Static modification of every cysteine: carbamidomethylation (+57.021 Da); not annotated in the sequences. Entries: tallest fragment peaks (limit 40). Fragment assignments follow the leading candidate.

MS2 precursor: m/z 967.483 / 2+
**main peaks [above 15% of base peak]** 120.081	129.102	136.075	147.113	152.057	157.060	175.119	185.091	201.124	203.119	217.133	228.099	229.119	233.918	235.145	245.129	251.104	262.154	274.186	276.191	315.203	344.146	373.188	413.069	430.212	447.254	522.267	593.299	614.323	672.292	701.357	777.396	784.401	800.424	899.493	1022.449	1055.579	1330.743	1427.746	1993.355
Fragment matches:
120.081 Imm-F
136.075 Imm-Y
175.119 y1
185.091 internal-SP
201.124 a2
217.133 internal-PF-CO
229.119 b2
245.129 internal-PF
274.186 y2
344.146 b3
373.188 internal-PFQ
614.323 y5
701.357 y6
800.424 y7
899.493 y8
1055.579 y10
1427.746 y13
Call: LDDYPFQGVVVSPNEVR
Conf.: high, 99%
Monoisotopic mass: 1932.9581 Da; Share of listed intensity explained: 62%; Backbone bonds with an ion: 10 of 16; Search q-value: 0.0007; Observed mass: 1932.951 Da

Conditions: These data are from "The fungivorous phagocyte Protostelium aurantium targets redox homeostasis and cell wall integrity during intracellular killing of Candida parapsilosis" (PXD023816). Species listed for the study: Lodderomyces parapsilosis and Planoprotostelium fungivorum. The study examines how the fungivorous amoeba Protostelium aurantium kills the pathogenic yeast Candida parapsilosis. Intracellular vesicles (cytoplasmic granules) of amoebae fed on C. parapsilosis were isolated, acid-extracted and analysed by proteomics to identify fungolytic vesicular proteins. Conditions of this sample: material: amoeba trophozoite cytoplasmic granules; medium: 2 mM phosphate buffer with Candida parapsilosis as food; extract: 2% acetic acid extract of membrane pellet, 10 kDa concentrated. Protein digestion was performed with trypsin. MS/MS acquired on Q Exactive HF.